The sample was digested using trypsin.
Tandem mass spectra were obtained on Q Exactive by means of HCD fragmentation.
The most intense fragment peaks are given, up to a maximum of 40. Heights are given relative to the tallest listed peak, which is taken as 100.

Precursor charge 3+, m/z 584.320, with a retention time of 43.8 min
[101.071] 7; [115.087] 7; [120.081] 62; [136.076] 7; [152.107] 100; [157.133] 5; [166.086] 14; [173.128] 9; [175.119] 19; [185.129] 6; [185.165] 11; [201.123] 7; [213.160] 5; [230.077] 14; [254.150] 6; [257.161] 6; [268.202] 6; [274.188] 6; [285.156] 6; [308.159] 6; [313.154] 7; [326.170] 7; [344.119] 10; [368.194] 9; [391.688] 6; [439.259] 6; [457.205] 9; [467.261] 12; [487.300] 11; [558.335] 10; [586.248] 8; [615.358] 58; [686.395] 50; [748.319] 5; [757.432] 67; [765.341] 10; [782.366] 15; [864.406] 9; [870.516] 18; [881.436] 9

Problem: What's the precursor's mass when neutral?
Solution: Mass (neutral) 1749.938 Da, computed as (m/z − 1.00728) × 3.

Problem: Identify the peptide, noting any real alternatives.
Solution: DNNLEK(+68.03)VIAAGANVVR
How sure: firm

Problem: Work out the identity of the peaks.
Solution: y1 175.119, y2 274.188, y4 487.300, y5 558.335, y6 615.358, y7 686.395, y8 757.432, y9 870.516, b2 230.077, b3 344.119, b4 457.205, b5 586.248, b6 782.366, b6²⁺ 391.688, b7 881.436, y2-NH3 257.161, b6-NH3 765.341, b7-NH3 864.406, int IA-CO 157.133, int IA 185.129, int VI-CO 185.165, int VI 213.160, int ANV 285.156, int EK(+68.03)-H2O 308.159, int EK(+68.03) 326.170

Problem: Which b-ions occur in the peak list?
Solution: b2, b3, b4, b5, b6 and b7.

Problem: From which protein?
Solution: Pyruvate kinase II (pykA, P21599), residues 21 to 36.

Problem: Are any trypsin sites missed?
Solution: Zero.

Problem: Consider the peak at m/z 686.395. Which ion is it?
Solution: m/z 686.395, ion y7, the last 7 residues (AGANVVR), charge 1+.